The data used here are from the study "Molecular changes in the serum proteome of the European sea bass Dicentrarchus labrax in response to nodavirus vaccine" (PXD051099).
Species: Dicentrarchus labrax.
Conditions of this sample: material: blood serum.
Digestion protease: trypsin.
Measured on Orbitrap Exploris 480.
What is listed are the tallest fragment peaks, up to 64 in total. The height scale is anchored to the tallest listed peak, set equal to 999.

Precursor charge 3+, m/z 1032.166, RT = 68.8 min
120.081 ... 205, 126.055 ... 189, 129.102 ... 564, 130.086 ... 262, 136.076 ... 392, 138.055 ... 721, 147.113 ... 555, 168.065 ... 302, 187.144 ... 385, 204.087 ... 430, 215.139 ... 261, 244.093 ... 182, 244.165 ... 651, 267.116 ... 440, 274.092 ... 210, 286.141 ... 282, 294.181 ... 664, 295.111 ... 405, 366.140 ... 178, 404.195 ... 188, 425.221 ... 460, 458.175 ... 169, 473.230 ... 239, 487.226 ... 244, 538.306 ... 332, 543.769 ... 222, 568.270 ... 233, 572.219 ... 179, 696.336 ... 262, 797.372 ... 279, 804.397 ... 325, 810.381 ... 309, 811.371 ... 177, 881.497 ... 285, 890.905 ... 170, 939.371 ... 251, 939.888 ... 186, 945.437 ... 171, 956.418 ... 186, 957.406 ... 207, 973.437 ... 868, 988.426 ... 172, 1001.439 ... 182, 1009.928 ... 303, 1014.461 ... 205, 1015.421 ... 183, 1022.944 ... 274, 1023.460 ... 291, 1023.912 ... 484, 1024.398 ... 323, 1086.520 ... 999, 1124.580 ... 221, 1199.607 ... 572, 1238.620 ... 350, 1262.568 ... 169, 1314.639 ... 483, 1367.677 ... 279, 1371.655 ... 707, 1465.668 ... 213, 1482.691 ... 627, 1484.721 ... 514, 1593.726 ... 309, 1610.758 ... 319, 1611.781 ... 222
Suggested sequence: TLTDHQNYLIDGIQDENNENTKLMFK (99%)
Theoretical neutral mass: 3093.4713 Da | Explained intensity: 61% | Bond coverage: 19 of 25 | Taxon: Dicentrarchus labrax | Order taken from the database: T1-L2, T3-H5, N18-E19, N20-K22
Peaks accounted for: 120.081 = immonium F | 129.102 = y1-H2O+ | 130.086 = y1-NH3+ | 136.076 = immonium Y | 147.113 = y1+ | 187.144 = a2+ | 215.139 = b2+ | 244.093 = int. QD | 286.141 = int. IDG | 294.181 = y2+ | 425.221 = y3+ | 487.226 = b8++ | 538.306 = y4+ | 543.769 = b9++ | 568.270 = b5+ | 696.336 = b6+ | 797.372 = y13-NH3++ | 810.381 = b7+ | 881.497 = y7+ | 945.437 = a8+ | 956.418 = b8-NH3+ | 973.437 = b8+ | 1086.520 = b9+ | 1124.580 = y9+ | 1199.607 = b10+ | 1238.620 = y10+ | 1314.639 = b11+ | 1367.677 = y11+ | 1371.655 = b12+ | 1465.668 = y12-NH3+ | 1482.691 = y12+ | 1484.721 = b13+ | 1593.726 = y13-NH3+ | 1610.758 = y13+